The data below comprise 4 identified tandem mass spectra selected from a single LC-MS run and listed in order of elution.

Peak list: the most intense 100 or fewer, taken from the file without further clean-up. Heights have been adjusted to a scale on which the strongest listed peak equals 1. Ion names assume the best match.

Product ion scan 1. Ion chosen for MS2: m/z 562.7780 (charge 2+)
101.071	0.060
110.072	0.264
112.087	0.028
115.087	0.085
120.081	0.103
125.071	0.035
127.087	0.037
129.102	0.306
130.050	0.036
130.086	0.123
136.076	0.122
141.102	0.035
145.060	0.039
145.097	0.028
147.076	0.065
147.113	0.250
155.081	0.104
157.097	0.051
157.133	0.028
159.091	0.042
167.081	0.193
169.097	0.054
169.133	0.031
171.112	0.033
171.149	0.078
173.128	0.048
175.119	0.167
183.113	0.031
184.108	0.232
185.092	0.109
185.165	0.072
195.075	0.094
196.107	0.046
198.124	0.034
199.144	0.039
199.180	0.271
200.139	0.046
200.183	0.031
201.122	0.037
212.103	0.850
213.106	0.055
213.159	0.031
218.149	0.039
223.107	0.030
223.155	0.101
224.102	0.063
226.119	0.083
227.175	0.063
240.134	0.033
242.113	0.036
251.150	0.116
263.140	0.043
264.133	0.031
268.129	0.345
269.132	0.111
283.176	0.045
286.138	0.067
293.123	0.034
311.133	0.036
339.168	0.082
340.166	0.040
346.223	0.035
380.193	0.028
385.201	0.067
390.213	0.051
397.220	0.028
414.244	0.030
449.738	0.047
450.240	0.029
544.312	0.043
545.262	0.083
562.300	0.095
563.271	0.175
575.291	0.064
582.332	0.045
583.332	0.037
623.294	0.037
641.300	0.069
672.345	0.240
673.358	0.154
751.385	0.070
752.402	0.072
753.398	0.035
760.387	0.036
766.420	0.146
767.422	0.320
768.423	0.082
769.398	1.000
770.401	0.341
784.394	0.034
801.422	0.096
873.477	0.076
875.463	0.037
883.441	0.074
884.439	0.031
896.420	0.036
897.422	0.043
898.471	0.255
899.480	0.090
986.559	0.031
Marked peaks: 101.07 Q immonium; 129.10 y1-H2O; 130.09 y1-NH3; 145.06 b2; 147.11 y1; 159.09 W immonium; 224.10 b3-H2O; 242.11 b3; 380.19 internal-PPGQ; 385.20 y7 2+; 390.21 y3; 575.29 y5; 623.29 internal-PPGQGW; 672.35 y6; 769.40 y7; 770.40 y7 isotope; 883.44 y8; 884.44 y8 isotope
What it could be: {"GSPNPPGQGWK": "99%"}

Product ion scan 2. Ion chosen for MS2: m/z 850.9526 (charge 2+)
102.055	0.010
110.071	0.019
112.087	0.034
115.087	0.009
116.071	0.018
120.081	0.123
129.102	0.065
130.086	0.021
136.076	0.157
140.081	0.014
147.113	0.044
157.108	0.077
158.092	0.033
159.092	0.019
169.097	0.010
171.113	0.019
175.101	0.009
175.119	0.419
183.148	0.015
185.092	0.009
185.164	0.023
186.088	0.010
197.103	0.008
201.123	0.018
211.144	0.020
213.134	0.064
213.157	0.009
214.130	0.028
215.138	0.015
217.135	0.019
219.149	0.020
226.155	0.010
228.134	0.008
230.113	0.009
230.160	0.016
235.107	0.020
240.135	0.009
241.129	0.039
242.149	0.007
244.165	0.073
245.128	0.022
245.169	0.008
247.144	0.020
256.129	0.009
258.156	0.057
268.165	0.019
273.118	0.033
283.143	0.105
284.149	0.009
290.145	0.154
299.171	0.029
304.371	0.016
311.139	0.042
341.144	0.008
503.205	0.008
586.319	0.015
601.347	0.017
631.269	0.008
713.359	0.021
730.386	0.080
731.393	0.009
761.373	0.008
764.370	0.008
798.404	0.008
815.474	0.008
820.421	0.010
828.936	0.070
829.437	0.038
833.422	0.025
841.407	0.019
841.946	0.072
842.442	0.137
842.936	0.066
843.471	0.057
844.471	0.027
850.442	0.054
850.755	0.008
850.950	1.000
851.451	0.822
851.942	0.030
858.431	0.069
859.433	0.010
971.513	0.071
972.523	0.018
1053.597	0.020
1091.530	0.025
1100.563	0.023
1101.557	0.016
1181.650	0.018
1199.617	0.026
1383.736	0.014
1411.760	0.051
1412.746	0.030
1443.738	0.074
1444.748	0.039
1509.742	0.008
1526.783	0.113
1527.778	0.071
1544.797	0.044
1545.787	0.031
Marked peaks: 102.06 E immonium; 112.09 R-NH3 immonium; 120.08 F immonium; 157.11 y1-H2O; 158.09 y1-NH3; 171.11 internal-LG; 175.12 y1; 183.15 internal-LP-CO; 211.14 internal-LP; 217.14 internal-PF-CO; 219.15 internal-FV-CO; 230.11 internal-GAT; 230.16 a2; 241.13 b2-NH3; 242.15 internal-LGA; 245.13 internal-PF; 247.14 internal-FV; 258.16 b2; 268.17 internal-PLG; 273.12 y2-NH3; 290.15 y2; 503.21 y4-NH3; 586.32 internal-PFVEL; 601.35 b5; 631.27 y6-NH3; 713.36 b6-NH3; 730.39 b6; 731.39 b6 isotope; 761.37 y7; 815.47 a7; 841.41 y8-NH3; 841.95 precursor-H2O 2+; 842.44 precursor-NH3 2+; 842.94 precursor-NH3 2+ isotope; 843.47 b7; 844.47 b7 isotope; 850.95 precursor 2+; 851.45 precursor 2+ isotope; 858.43 y8; 859.43 y8 isotope; 971.51 y9; 972.52 y9 isotope; 1053.60 b9; 1100.56 y10; 1101.56 y10 isotope; 1181.65 b11; 1199.62 y11; 1411.76 b13; 1443.74 y13; 1444.75 y13 isotope; 1509.74 b14-NH3; 1526.78 b14; 1527.78 b14 isotope; 1544.80 y14
What it could be: {"RTPFVELPLGATEDR": "99%"}

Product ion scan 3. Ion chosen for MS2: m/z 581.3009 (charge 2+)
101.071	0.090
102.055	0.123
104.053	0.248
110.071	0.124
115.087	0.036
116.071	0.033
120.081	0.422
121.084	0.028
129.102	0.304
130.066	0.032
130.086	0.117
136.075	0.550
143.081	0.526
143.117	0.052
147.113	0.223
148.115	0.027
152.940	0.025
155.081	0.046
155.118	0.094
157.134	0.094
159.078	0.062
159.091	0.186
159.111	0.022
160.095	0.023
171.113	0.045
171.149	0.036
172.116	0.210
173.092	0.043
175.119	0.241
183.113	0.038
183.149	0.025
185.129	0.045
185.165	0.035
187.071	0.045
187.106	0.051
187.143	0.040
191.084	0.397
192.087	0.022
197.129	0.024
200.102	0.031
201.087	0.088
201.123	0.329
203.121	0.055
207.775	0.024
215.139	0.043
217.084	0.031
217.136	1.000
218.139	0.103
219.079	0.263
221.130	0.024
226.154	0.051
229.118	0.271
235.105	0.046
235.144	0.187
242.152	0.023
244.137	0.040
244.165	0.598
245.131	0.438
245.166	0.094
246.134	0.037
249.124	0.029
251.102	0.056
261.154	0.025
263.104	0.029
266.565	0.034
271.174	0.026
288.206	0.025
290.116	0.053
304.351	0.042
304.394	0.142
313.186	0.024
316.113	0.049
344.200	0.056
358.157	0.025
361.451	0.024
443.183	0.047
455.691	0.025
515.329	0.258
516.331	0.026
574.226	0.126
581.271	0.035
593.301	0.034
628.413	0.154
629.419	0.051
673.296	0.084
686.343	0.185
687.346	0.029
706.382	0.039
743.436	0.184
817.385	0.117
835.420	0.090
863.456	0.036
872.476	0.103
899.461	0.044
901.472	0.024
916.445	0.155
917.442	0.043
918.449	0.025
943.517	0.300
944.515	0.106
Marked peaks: 102.06 E immonium; 104.05 M immonium; 175.12 y1; 191.08 a2; 192.09 a2 isotope; 219.08 b2; 271.17 y2-NH3; 288.21 y2; 290.12 b3; 316.11 internal-AED; 358.16 internal-EDL; 515.33 y5; 516.33 y5 isotope; 628.41 y6; 629.42 y6 isotope; 743.44 y7; 872.48 y8; 943.52 y9; 944.52 y9 isotope
What it could be: {"SMAEDLGGLLR": "99%"}

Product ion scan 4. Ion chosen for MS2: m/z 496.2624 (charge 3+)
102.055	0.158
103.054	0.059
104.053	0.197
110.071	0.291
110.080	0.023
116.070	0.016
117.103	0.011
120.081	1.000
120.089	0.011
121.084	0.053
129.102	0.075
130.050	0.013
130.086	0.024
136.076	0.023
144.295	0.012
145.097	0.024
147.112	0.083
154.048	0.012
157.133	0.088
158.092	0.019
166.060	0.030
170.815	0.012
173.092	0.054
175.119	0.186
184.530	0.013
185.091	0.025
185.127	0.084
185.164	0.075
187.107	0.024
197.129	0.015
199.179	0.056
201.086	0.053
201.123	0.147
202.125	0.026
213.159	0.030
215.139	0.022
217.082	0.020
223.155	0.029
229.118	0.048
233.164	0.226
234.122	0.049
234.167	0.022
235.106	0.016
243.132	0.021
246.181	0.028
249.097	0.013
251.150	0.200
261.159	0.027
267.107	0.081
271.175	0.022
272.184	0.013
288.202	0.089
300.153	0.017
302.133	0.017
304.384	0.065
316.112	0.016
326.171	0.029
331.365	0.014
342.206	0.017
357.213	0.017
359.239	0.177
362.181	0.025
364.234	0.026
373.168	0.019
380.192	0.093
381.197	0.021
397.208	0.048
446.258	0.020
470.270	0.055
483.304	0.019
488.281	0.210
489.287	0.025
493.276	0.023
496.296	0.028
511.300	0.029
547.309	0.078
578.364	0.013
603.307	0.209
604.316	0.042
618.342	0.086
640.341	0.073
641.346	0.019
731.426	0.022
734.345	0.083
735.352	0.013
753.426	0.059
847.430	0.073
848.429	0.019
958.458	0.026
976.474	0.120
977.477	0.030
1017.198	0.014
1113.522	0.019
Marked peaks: 102.06 E immonium; 104.05 M immonium; 110.07 H immonium; 120.08 F immonium; 121.08 F immonium isotope; 157.13 internal-AI-CO; 158.09 y1-NH3; 173.09 internal-EA-CO; 175.12 y1; 185.13 internal-AI; 201.09 internal-EA; 215.14 internal-EL-CO; 223.16 internal-LH-CO; 233.16 a2; 234.17 a2 isotope; 243.13 internal-EL; 249.10 internal-HE-H2O; 251.15 internal-LH; 261.16 b2; 267.11 internal-HE; 271.18 y2-NH3; 288.20 y2; 316.11 internal-DEA; 359.24 y3; 362.18 internal-LHE-H2O; 364.23 internal-LLH; 380.19 internal-LHE; 381.20 internal-LHE isotope; 470.27 y4-H2O; 483.30 a4; 488.28 y4; 489.29 y4 isotope; 493.28 internal-LLHE; 511.30 b4; 603.31 y5; 604.32 y5 isotope; 640.34 b5; 641.35 b5 isotope; 734.35 y6; 735.35 y6 isotope; 753.43 b6; 847.43 y7; 848.43 y7 isotope; 958.46 y8-H2O; 976.47 y8; 977.48 y8 isotope; 1113.52 y9
What it could be: {"FLLHELMDEAIR": "99%"}

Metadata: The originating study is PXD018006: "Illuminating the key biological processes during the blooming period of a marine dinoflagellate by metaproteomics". The sample analysed here came from Prorocentrum donghaiense. Digested with trypsin. These are HCD spectra acquired on Q Exactive HF.